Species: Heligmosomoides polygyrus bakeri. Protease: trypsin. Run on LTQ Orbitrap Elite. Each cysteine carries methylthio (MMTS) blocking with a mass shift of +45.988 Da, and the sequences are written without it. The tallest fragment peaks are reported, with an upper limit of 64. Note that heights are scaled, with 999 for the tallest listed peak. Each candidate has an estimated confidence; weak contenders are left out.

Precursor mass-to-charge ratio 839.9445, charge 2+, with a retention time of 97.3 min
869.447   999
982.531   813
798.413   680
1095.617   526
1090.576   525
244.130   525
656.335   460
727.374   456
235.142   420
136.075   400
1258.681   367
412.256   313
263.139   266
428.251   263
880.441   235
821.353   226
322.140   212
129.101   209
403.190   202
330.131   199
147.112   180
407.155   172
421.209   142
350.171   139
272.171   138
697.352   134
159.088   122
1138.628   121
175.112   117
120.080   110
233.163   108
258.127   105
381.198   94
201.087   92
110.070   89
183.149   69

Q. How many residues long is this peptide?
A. It contains 17 residues.

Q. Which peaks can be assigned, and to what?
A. y1 +K 147.112 | y4 +PSP 428.251 | y7 +GGN 656.335 | y8 +A 727.374 | y9 +A 798.413 | y10 +A 869.447 | y11 +L 982.531 | y12 +L 1095.617 | y13 +Y 1258.681 | b2 +YV 263.139 | b3 +S 350.171 | b4 +A 421.209 | b6 +YL 697.352 | y1-H2O 129.101 | a2 235.142 | internal-SAY 322.140 | imm(Y) 136.075

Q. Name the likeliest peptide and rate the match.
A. YVSAYLLAAAGGNPSPK [99%]

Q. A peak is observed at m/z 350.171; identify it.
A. For m/z 350.171, the assignment is b3: the first 3 residues (YVS), charge 1+.

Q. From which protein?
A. Large ribosomal subunit protein P2 (HPBE_LOCUS26709, A0A183GVJ1), residues 3 to 19.

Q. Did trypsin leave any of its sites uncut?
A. Missed cleavages: none.